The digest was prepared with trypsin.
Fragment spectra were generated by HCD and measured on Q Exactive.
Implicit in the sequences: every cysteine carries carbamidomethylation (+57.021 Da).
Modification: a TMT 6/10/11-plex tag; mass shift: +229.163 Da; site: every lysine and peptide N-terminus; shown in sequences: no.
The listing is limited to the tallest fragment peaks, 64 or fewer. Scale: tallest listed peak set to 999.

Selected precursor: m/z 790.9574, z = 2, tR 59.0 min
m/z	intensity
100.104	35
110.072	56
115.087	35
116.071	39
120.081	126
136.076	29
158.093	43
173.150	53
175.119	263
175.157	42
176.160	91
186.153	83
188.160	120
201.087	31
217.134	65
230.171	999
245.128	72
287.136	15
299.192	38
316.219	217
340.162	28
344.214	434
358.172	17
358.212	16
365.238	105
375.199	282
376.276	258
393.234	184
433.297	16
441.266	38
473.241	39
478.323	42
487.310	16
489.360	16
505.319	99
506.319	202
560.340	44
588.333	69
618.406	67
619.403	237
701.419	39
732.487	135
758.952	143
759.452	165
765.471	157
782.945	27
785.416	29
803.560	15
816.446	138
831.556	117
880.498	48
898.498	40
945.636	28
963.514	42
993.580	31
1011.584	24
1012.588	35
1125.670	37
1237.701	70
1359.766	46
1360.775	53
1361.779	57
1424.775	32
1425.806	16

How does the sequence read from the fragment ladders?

For the precursor at m/z 790.9574 in charge state 2+, the neutral mass is 1579.900 Da.

We read the y series from the C-terminus, starting from water plus a proton (19.018):
y1 376.276: +357.258 = K(+229.16)
y2 505.319: +129.043 = perhaps E
y3 618.406: +113.087 = L/I
y4 765.471: +147.065 = F
y5 880.498: +115.027 = D
y6 993.580: +113.082 = L/I
y8 1237.701: +244.121 = a gap that could be F + P, or L/I + M
From the last y ion to the whole peptide (MH+): 343.21 = N with the terminal +229.16

b ladder (N-terminus first), start = proton (1.007):
b1 344.214: +343.207 = N with the terminal +229.16
b2 441.266: +97.052 = P
b3 588.333: +147.067 = F
b4 701.419: +113.086 = L/I
b5 816.446: +115.027 = D
b6 963.514: +147.068 = F
From: last b ion; to: whole peptide (MH+ - H2O); difference: 599.38 = an unassigned stretch

Result: NPFLDFL[gap 129.043]K, incomplete where a mass is shown. Mass does not tell L from I, so L stands for either.

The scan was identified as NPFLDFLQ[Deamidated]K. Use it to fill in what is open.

129.043 = Q[Deamidated] (calculated 129.043)
Whole peptide: calculated 1579.902 Da, measured 1579.900.

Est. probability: 99%
Assignments: immonium F 120.081; intact tag 230.171; a1 316.219; b1 344.214; int. PFL 358.212; y1 376.276; b2 441.266; int. PFLD 473.241; y2-18 487.310; y2 505.319; a3 560.340; b3 588.333; y3 618.406; b4 701.419; y4 765.471; b5 816.446; y5 880.498; b6 963.514; y6 993.580; y8 1237.701